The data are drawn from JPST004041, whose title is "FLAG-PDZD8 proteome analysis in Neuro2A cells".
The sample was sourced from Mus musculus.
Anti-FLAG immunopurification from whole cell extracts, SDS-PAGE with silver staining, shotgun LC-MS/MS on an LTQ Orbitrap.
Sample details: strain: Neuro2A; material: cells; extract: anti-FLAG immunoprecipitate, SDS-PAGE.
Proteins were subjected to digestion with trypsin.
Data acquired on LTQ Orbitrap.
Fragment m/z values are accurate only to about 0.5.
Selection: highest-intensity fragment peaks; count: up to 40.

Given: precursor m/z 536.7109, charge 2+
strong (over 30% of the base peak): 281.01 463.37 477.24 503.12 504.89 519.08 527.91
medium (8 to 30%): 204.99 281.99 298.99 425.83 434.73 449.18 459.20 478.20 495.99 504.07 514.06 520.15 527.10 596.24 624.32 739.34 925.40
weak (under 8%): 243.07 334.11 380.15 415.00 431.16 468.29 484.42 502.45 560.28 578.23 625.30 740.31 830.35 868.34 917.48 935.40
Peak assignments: 204.99 -> b2; 243.07 -> y2; 334.11 -> b3; 380.15 -> y3; 425.83 -> y7-H2O²⁺; 431.16 -> b4-H2O; 434.73 -> y7²⁺; 449.18 -> b4; 459.20 -> y4-H2O or b8²⁺; 463.37 -> y8²⁺; 477.24 -> y4; 478.20 -> y4 13C; 527.91 -> p-H2O²⁺; 578.23 -> b5-H2O; 596.24 -> b5; 624.32 -> y5; 625.30 -> y5 13C; 739.34 -> y6; 740.31 -> y6 13C; 830.35 -> b7; 868.34 -> y7; 917.48 -> b8; 925.40 -> y8
Possible sequences: {"FGEDM(ox)PHSH": "confident, 99%"}
Calculated mass: 1071.4080 Da; Mass error: -0.7 ppm; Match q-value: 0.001; From protein: Protein deacetylase HDAC6 (Hdac6, Q9Z2V5); Organism: Mus musculus